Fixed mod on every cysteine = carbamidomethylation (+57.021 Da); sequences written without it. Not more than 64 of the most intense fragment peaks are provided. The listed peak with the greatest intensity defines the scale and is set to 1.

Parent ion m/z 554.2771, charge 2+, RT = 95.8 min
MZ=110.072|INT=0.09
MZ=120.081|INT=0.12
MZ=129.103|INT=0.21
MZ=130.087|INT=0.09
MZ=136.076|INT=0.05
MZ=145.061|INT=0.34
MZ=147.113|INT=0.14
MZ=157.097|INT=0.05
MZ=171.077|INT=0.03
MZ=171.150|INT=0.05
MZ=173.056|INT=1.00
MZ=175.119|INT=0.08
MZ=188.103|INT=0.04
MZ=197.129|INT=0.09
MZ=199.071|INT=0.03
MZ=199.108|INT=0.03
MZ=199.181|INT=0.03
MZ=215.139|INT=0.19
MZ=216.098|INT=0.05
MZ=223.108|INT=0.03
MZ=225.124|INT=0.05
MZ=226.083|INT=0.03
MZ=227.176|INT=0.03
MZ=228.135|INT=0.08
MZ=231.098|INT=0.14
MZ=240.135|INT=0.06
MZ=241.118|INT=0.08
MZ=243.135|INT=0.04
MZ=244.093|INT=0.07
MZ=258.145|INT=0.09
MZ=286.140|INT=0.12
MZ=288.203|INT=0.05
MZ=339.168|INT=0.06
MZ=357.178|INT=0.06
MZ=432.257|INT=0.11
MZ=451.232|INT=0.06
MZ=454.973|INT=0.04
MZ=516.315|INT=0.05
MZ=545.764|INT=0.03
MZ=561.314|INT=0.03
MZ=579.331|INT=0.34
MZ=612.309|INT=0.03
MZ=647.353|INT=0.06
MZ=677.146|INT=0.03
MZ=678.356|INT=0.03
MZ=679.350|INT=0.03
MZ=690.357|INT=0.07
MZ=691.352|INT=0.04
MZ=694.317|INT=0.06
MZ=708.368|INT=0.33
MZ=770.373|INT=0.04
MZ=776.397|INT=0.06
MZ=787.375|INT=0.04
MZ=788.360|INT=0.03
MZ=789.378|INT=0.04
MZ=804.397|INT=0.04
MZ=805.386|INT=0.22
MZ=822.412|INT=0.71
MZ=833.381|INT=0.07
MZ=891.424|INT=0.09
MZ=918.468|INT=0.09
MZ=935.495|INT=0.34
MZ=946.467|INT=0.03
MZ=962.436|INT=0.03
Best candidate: [Carbamyl]-ELNEFREK (99%)
PTMs: carbamylation on the N-terminus
Chemical formula: C47H74N14O17
Precursor error: +3.6 ppm
Bond coverage: 6 of 7
Source protein: Prefoldin subunit 2 (PFDN2, Q9UHV9)
Position in protein: 114-121
Measured neutral mass: 1106.540 Da
Peaks accounted for: 120.081 = imm(F); 129.103 = y_1-H2O; 130.087 = y_1-NH3; 145.061 = a_1; 147.113 = y_1; 173.056 = b_1; 216.098 = internal-NE-CO; 226.083 = internal-NE-H2O; 228.135 = internal-LN; 244.093 = internal-NE; 258.145 = a_2; 286.140 = b_2; 339.168 = internal-LNE-H2O; 357.178 = internal-LNE; 432.257 = y_3; 545.764 = p-NH3++; 561.314 = y_4-H2O; 579.331 = y_4; 690.357 = y_5-H2O; 708.368 = y_5; 804.397 = y_6-H2O; 805.386 = y_6-NH3; 822.412 = y_6; 918.468 = y_7-NH3; 935.495 = y_7

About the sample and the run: Sample origin: Homo sapiens. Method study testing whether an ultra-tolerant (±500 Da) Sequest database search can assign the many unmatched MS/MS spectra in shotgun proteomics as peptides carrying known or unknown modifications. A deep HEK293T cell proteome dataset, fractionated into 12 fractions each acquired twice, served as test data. The sample was digested using trypsin. Fragmentation used: HCD.